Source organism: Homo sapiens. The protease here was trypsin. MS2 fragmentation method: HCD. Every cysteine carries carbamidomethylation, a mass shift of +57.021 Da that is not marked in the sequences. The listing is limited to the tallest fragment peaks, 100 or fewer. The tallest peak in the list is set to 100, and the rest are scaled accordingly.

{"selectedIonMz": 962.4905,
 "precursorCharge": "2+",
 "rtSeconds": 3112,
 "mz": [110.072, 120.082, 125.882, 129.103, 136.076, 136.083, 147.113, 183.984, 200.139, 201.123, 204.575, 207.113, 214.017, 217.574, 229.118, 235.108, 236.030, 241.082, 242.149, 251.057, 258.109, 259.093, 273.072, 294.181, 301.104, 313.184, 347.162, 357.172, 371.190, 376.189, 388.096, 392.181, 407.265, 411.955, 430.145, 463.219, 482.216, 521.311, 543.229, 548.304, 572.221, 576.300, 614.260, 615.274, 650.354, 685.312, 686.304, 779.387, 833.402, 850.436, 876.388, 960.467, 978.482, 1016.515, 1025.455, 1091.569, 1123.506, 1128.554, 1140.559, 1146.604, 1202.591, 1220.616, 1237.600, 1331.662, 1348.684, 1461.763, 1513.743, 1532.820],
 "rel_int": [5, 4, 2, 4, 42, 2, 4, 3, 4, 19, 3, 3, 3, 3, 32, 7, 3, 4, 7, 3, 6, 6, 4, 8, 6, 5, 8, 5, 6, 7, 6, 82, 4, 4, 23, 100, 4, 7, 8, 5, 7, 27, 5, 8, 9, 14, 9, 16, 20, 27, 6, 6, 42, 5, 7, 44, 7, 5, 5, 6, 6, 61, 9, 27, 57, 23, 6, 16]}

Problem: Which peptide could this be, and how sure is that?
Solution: {"DLYAIQEIQAEENLFK": "secure"}

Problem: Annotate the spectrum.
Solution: y1 +K 147.113 | y2 +F 294.181 | y3 +L 407.265 | y4 +N 521.311 | y5 +E 650.354 | y6 +E 779.387 | y7 +A 850.436 | y8 +Q 978.482 | y9 +I 1091.569 | y10 +E 1220.616 | y11 +Q 1348.684 | y12 +I 1461.763 | y13 +A 1532.820 | b2 +DL 229.118 | b3 +Y 392.181 | b4 +A 463.219 | b5 +I 576.300 | b7 +QE 833.402 | y1-H2O 129.103 | y8-H2O 960.467 | y10-H2O 1202.591 | y11-NH3 1331.662 | b10-NH3 1128.554 | a2 201.123 | a5 548.304 | internal-YA-CO 207.113 | internal-YA 235.108 | internal-EE-H2O 241.082 | internal-IQ 242.149 | internal-QE 258.109 | internal-EE 259.093 | internal-IQE 371.190 | imm F 120.082 | imm Y 136.076

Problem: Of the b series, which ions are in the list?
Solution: b2, b3, b4, b5 and b7.

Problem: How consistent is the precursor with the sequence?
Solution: m/z calculated: 962.4886. Resulting error: +2.0 ppm.